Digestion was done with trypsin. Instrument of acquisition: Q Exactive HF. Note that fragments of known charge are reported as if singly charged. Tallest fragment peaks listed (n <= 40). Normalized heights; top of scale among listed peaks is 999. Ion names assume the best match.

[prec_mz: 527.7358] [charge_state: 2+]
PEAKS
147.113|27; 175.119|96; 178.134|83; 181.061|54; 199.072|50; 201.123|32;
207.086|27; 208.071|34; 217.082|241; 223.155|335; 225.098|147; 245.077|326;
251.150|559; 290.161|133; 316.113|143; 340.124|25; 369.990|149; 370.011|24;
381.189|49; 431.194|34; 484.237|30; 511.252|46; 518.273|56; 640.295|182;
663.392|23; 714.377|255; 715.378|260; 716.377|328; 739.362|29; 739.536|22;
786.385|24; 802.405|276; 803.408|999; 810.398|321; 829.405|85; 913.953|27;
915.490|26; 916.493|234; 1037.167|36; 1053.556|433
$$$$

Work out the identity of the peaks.
147.113,y1
511.252,y4
640.295,y5
739.362,y6
810.398,y7
245.077,b2
316.113,b3
217.082,a2

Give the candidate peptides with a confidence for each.
DEAVENYSK - 0.99

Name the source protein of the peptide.
Spermatid perinuclear RNA-binding protein (Strbp, Q91WM1), residues 67 to 75.